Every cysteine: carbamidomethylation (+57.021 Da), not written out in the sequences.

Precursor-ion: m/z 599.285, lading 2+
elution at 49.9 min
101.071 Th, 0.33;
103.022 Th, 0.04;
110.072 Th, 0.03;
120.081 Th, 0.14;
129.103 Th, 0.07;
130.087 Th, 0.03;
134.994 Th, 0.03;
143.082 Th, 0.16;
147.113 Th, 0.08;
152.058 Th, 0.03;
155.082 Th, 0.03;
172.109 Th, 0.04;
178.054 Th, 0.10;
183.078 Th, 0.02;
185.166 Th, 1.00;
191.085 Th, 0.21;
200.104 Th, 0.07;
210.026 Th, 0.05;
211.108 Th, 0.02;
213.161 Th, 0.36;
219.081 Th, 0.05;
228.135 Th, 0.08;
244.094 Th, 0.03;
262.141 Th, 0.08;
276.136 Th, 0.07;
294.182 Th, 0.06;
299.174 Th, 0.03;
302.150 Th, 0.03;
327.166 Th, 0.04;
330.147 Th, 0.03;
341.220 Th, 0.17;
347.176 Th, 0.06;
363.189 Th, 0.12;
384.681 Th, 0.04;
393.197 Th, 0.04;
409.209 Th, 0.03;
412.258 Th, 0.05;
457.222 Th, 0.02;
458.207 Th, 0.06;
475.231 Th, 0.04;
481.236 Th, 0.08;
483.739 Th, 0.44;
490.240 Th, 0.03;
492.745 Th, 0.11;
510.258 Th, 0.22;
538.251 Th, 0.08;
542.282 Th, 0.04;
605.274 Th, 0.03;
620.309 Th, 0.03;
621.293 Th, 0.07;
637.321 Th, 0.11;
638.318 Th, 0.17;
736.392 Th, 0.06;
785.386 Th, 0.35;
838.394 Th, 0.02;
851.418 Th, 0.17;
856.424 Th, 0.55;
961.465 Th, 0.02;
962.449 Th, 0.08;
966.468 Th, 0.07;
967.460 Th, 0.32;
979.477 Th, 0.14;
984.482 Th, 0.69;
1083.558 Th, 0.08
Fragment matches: 147.113 y1; 294.182 y2; 409.209 y3; 538.251 y4; 637.321 y5; 736.392 y6; 851.418 y7; 979.477 y8; 490.240 y8++; 219.081 b2; 129.103 y1-H2O; 130.087 y1-NH3; 961.465 y8-H2O; 962.449 y8-NH3; 481.236 y8-H2O++; 191.085 a2; 101.071 imm Q; 120.081 imm F
Best candidate: SMQDVVEDFK
Match probability: 99%
Modifications: none
Calculated monoisotopic mass: 1196.5383 Da
Matched intensity: 22%
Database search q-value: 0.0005
Taxon: Homo sapiens
Order not fixed by the main ion series: S1-M2
Probably mixed in: LVQAFQFTDK, 2+, precursor 598.83. Ions: 213.161 b2; 262.141 y2; 341.220 b3; 363.189 y3; 412.258 b4; 510.258 y4; 638.318 y5; 785.386 y6; 856.424 y7; 984.482 y8; 1083.558 y9

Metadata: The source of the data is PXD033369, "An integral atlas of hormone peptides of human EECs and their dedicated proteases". The biological source of the sample is Homo sapiens. Lysates: urea lysis, methanol/chloroform peptide extraction; supernatants acidified. Reduction/alkylation, Oasis HLB SPE. Nano-LC C18 (Poroshell 50 cm), 95 min gradient, Orbitrap Exploris 480 DDA, stepped HCD. Sample details: genotype: PCSK1 knockout. Enzyme: trypsin. Mass spectrometer used: Orbitrap Exploris 480.